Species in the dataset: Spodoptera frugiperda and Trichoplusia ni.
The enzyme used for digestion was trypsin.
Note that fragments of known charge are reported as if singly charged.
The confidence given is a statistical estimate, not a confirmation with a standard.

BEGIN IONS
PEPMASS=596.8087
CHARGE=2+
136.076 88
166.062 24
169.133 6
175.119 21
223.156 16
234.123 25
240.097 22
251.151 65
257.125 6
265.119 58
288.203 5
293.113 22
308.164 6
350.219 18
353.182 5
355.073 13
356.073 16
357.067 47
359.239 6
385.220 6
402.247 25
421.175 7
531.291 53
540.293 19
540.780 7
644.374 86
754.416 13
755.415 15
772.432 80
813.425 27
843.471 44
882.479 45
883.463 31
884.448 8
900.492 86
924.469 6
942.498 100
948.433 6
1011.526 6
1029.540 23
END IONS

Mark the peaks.
175.119 (y1), 288.203 (y2), 402.247 (y3), 813.425 (y6), 251.151 (b2), 385.220 (y3-NH3), 223.156 (a2), 136.076 (imm Y)

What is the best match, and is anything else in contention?
LHETYFNLR, 0.99

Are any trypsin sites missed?
No, none.

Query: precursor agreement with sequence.
The theoretical value, m/z 596.8091, yields a relative error of -0.7 ppm.

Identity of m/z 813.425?
The annotation at m/z 813.425 is y6, which stands for the last 6 residues (TYFNLR), charge 1+.